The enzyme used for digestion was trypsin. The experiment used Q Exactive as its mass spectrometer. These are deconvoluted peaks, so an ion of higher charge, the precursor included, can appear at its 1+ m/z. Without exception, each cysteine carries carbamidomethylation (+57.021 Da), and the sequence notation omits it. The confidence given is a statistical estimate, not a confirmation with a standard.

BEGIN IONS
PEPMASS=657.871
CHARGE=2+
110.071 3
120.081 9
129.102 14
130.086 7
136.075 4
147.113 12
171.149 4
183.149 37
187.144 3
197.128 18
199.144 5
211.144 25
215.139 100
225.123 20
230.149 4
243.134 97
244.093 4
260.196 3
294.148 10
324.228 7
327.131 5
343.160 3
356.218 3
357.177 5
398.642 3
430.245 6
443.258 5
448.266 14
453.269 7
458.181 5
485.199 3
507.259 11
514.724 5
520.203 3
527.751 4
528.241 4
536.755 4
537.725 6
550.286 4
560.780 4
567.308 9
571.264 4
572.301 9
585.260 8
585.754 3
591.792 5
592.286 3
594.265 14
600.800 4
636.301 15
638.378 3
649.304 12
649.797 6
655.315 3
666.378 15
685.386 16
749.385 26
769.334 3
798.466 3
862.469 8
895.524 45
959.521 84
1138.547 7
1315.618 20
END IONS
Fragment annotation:
215.139,a2
243.134,b2
959.521,y8
895.524,y8-CH4SO
183.149,int IP-CO
749.385,y6
211.144,int IP
225.123,b2-H2O
685.386,y6-CH4SO
666.378,int PLLENV
636.301,y5
129.102,y1-H2O
147.113,y1
507.259,y4
294.148,y2
572.301,y5-CH4SO
862.469,y7
130.086,y1-NH3
324.228,int LIP
453.269,b4
357.177,int LEN
443.258,y4-CH4SO
230.149,y2-CH4SO
244.093,int EN
356.218,b3
343.160,int ENV
798.466,y7-CH4SO
Proposed sequence: ELIPLLENVM[Oxidation]K
Match confidence: 0.99
Mods: oxidation on M10; Chemical formula: C59H103N13O18S; Monoisotopic mass: 1313.7265 Da; Matched intensity: 73%; Bond coverage: 8 of 10; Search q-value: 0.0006; Residues whose order the peaks leave open: E1-L2, N8-V9